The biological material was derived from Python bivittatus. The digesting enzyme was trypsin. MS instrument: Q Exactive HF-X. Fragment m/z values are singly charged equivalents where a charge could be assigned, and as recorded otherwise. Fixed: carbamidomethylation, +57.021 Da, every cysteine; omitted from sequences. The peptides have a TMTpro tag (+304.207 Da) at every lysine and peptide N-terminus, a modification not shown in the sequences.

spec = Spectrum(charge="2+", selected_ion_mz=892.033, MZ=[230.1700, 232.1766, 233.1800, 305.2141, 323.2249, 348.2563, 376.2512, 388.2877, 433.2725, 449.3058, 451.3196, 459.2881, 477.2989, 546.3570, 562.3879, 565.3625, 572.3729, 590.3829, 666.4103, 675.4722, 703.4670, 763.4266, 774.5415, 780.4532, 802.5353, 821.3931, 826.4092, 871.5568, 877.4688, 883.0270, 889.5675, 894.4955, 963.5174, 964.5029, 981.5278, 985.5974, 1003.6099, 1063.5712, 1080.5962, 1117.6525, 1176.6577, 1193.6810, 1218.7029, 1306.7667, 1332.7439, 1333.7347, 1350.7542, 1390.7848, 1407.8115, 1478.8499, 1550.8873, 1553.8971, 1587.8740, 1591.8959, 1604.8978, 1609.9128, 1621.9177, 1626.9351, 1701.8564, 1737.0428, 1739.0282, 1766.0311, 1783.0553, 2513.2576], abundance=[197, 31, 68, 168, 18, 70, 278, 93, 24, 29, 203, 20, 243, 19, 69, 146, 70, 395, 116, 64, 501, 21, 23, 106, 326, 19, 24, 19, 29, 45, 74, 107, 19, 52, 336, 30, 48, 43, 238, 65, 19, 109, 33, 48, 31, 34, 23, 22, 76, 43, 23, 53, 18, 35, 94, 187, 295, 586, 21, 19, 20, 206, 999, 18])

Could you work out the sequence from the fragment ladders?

The 2+ precursor ion, m/z 892.033, has neutral mass 1782.051 Da.

From a start of water plus a proton (19.018), the y ions read from the C-terminal end:
y1 451.3196: +432.3018 = K(+304.21)
y2 565.3625: +114.0429 = N
y3 666.4103: +101.0478 = T
y4 780.4532: +114.0429 = N
y5 894.4955: +114.0423 = N
y6 981.5278: +87.0323 = S
y7 1080.5962: +99.0684 = V
y8 1193.6810: +113.0848 = L/I
y9 1306.7667: +113.0857 = L/I
y10 1407.8115: +101.0448 = T
Mass difference, last y ion to MH+: 375.25 = A with the terminal +304.21

From a start of one proton (1.007), the b ions read from the N-terminal end:
b1 376.2512: +375.2439 = A with the terminal +304.21
b2 477.2989: +101.0477 = T
b3 590.3829: +113.0840 = L/I
b4 703.4670: +113.0841 = L/I
b5 802.5353: +99.0683 = V
b6 889.5675: +87.0322 = S
b7 1003.6099: +114.0424 = N
b8 1117.6525: +114.0426 = N
b9 1218.7029: +101.0504 = T
b10 1332.7439: +114.0410 = N
(MH+ - H2O) less the final b ion: 432.30 = K(+304.21)

Peptide: ATLIVSNNTNK | calculated mass: 1782.050 Da. The steps do not tell L from I, so the letters chosen there are not shown by the ladders.

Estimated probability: 0.99
Peak assignments: {"305.2141": "intact tag", "348.2563": "a1", "376.2512": "b1", "449.3058": "a2", "451.3196": "y1", "459.2881": "b2-H2O", "477.2989": "b2", "562.3879": "a3", "565.3625": "y2", "572.3729": "b3-H2O", "590.3829": "b3", "666.4103": "y3", "675.4722": "a4", "703.4670": "b4", "763.4266": "y4-NH3", "774.5415": "a5", "780.4532": "y4", "802.5353": "b5", "871.5568": "b6-H2O", "877.4688": "y5-NH3", "883.0270": "p-H2O^2", "889.5675": "b6", "894.4955": "y5", "963.5174": "y6-H2O", "964.5029": "y6-NH3", "981.5278": "y6", "985.5974": "b7-H2O", "1003.6099": "b7", "1063.5712": "y7-NH3", "1080.5962": "y7", "1117.6525": "b8", "1176.6577": "y8-NH3", "1193.6810": "y8", "1218.7029": "b9", "1306.7667": "y9", "1332.7439": "b10", "1390.7848": "y10-NH3", "1407.8115": "y10", "1783.0553": "p"}